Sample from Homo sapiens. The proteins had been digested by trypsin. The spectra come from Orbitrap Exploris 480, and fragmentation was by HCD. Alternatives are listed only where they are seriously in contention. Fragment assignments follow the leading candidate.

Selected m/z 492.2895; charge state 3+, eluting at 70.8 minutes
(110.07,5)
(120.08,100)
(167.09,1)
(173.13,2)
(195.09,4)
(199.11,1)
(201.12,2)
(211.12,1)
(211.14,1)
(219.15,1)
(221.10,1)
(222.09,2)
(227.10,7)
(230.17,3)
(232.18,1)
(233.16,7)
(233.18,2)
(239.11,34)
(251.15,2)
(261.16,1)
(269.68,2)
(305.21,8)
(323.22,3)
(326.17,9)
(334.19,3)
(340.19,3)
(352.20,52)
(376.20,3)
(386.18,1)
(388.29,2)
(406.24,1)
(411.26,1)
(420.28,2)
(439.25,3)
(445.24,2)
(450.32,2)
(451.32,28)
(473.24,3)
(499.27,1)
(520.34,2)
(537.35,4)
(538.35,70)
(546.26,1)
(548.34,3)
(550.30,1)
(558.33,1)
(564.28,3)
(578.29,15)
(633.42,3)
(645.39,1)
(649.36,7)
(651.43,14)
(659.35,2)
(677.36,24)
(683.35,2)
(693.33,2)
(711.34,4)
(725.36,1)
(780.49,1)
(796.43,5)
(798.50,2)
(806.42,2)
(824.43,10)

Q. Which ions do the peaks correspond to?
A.
m/z 451.32: y1
m/z 538.35: y2
m/z 269.68: y2²⁺
m/z 651.43: y3
m/z 798.50: y4
m/z 239.11: b2
m/z 352.20: b3
m/z 578.29: b5
m/z 677.36: b6
m/z 824.43: b7
m/z 520.34: y2-H2O
m/z 633.42: y3-H2O
m/z 780.49: y4-H2O
m/z 221.10: b2-H2O
m/z 334.19: b3-H2O
m/z 659.35: b6-H2O
m/z 806.42: b7-H2O
m/z 211.12: a2
m/z 550.30: a5
m/z 649.36: a6
m/z 796.43: a7
m/z 173.13: internal LS-CO
m/z 199.11: internal PE-CO
m/z 201.12: internal LS
m/z 211.14: internal LP
m/z 227.10: internal PE
m/z 233.16: internal FL-CO
m/z 251.15: internal HL
m/z 261.16: internal FL
m/z 326.17: internal PEV
m/z 340.19: internal LPE
m/z 439.25: internal LPEV
m/z 473.24: internal PEVF
m/z 110.07: H immonium
m/z 120.08: F immonium
m/z 305.21: cleaved tag

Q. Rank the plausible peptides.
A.
#1 THLPEVFLSK(+304.21) - very strong, 99%

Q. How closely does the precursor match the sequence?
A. The expected m/z is 492.2911, making the error -3.3 ppm.

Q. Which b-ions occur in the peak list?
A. b2, b3, b5, b6 and b7.

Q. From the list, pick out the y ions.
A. y1, y2, y3 and y4.